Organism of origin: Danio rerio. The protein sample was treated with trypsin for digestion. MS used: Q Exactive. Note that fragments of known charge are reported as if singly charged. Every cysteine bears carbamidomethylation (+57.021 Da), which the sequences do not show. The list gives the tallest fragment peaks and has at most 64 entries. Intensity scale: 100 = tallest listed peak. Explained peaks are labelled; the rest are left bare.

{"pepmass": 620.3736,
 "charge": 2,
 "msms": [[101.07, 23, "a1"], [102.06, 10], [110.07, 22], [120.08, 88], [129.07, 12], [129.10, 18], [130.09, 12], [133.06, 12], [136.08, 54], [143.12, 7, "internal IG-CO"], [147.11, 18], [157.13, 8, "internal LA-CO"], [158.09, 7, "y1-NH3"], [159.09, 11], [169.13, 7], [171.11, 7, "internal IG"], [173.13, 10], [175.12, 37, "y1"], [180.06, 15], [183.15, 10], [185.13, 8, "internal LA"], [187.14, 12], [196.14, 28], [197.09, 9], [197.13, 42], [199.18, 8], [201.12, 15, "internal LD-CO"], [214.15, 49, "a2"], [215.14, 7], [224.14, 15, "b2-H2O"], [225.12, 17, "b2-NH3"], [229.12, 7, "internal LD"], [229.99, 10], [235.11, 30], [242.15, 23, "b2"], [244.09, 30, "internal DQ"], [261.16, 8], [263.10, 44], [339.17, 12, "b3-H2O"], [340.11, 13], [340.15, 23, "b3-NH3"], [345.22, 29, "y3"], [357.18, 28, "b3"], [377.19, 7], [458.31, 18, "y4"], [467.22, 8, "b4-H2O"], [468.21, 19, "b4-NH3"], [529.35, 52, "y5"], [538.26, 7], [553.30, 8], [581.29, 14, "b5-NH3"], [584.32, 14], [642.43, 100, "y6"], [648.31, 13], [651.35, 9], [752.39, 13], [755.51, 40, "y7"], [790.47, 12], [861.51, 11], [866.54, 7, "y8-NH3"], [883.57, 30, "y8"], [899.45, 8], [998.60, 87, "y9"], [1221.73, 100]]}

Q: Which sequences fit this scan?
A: QLDQILAIGLR
Match probability: 99%
Next best: -

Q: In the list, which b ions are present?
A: b2 and b3.